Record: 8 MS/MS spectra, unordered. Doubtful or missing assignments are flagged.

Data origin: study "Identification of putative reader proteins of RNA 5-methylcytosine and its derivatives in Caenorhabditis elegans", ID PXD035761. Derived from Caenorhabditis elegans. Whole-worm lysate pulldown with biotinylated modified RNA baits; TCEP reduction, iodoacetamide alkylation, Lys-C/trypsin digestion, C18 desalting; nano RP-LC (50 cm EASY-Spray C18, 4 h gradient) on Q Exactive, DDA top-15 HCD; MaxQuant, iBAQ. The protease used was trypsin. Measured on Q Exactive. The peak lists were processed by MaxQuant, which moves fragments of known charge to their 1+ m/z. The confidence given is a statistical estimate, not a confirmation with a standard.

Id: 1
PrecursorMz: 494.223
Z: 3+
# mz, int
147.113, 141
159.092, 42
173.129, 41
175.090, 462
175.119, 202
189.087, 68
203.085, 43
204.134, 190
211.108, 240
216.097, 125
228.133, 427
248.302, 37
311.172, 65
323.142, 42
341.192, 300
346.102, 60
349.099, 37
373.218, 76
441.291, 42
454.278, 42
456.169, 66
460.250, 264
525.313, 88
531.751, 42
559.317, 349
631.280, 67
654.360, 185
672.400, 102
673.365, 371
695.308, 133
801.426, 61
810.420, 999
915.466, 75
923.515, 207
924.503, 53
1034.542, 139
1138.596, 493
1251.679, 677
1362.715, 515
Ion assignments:
mz,ion
147.113,y(1)+ +K
204.134,y(2)+ +G
341.192,y(3)+ +H
454.278,y(4)+ +L
525.313,y(5)+ +A
654.360,y(6)+ +E
801.426,y(7)+ +F
915.466,y(8)+ +N
531.751,y(9)++ +M[Oxidation]
203.085,b(2)+ +AM
631.280,y(11)-NH3++
175.090,a(2)+
Potential peptides:
  AMDTM[Oxidation]NFEALHGK (98%)

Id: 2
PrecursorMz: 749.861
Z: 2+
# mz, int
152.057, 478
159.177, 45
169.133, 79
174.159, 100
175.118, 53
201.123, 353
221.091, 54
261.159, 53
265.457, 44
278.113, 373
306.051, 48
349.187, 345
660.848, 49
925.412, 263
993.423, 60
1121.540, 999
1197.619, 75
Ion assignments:
mz,ion
175.118,y(1)+ +R
925.412,y(8)+
1121.540,y(10)+ +PV
221.091,b(2)+ +YG
278.113,b(3)+ +G
201.123,int. VT
Potential peptides:
  YGGVPVTGSPFTC[Carbamidomethyl]R at M+1 (80%)

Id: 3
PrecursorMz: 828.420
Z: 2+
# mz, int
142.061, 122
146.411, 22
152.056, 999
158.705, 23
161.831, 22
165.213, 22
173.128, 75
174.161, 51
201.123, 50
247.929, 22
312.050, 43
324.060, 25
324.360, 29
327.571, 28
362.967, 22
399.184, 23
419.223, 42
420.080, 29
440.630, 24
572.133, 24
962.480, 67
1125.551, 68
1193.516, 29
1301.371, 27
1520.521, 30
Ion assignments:
mz,ion
419.223,y(4)+
962.480,y(10)+
1125.551,y(11)+ +Y
201.123,b(2)+ +SL
399.184,b(4)-H2O+
173.128,a(2)+
Potential peptides:
  SLDTLYTGANSLSANK at M+1 (90%)

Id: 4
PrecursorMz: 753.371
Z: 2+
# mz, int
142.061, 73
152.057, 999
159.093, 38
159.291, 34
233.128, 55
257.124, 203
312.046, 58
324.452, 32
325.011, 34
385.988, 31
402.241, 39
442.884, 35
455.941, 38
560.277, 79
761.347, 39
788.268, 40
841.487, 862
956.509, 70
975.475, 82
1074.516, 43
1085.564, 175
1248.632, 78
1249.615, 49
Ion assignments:
mz,ion
402.241,y(3)+ +NLR
841.487,y(7)+
956.509,y(8)+ +D
1085.564,y(9)+ +E
1248.632,y(10)+ +Y
257.124,b(3)+ +GAQ
Potential peptides:
  GAQYEDPQTLNLR at M+1 (85%)

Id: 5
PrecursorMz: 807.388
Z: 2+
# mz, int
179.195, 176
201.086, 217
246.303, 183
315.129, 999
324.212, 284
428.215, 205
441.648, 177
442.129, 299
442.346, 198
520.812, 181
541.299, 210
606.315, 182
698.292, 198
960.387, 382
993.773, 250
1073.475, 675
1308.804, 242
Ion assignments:
mz,ion
698.292,y(6)+
960.387,y(8)+ +FD
1073.475,y(9)+ +I
201.086,b(2)+ +AE
315.129,b(3)+ +N
428.215,b(4)+ +I
541.299,b(5)+ +L
Potential peptides:
  AENILIFDAN[Deamidated]DYSK (80%)

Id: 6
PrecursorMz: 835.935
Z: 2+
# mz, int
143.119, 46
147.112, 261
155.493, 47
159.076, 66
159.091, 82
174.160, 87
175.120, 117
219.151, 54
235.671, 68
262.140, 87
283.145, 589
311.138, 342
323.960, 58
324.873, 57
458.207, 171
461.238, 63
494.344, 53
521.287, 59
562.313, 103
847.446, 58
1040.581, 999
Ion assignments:
mz,ion
147.112,y(1)+ +K
262.140,y(2)+ +D
461.238,y(4)+ +AQ
1040.581,y(9)+
311.138,b(2)+ +YF
458.207,b(3)+ +F
562.313,y(10)-H2O++
283.145,a(2)+
Potential peptides:
  YFFATPLQQLAQDK at M+1 (90%)

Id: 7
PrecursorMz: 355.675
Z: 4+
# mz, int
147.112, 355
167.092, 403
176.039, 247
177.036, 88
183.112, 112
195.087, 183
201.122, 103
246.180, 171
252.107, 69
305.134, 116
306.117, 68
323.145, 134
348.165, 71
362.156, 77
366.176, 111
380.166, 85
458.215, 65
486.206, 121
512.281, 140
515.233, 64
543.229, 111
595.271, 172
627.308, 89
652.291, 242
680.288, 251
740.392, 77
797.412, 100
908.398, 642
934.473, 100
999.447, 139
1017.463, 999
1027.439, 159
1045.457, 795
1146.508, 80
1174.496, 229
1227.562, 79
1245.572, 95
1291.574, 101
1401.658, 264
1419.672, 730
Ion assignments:
mz,ion
147.112,y(1)+ +K
246.180,y(2)+ +V
512.281,y(4)+ +HE
627.308,y(5)+ +D
740.392,y(6)+ +L
934.473,y(7)+ +H[Carbamidomethyl]
195.087,b(2)+ +HG
323.145,b(3)+ +Q
486.206,b(4)+ +Y
680.288,b(5)+ +H[Carbamidomethyl]
908.398,b(7)+ +LD
1045.457,b(8)+ +H
1174.496,b(9)+ +E
305.134,b(3)-H2O+
306.117,b(3)-NH3+
1027.439,b(8)-H2O+
167.092,a(2)+
458.215,a(4)+
652.291,a(5)+
1017.463,a(8)+
1146.508,a(9)+
1419.672,p+
366.176,int. LDH
543.229,int. GQYH[Carbamidomethyl]
Potential peptides:
  HGQYH[Carbamidomethyl]LDHEVK (65%)
  H[Carbamidomethyl]GQYHLDHEVK (10%)
Localization is not certain.

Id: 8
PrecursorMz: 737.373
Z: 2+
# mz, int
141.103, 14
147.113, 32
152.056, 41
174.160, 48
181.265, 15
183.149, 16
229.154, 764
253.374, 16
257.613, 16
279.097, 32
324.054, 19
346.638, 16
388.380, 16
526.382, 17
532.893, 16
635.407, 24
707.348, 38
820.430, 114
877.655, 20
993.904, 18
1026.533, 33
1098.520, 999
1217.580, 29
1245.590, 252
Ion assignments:
mz,ion
229.154,y(2)+ +PI
707.348,b(6)+
820.430,b(7)+ +I
1098.520,b(9)+ +YD
1245.590,b(10)+ +F
279.097,int. YD
Potential peptides:
  RVNSSYIYDFPI (80%)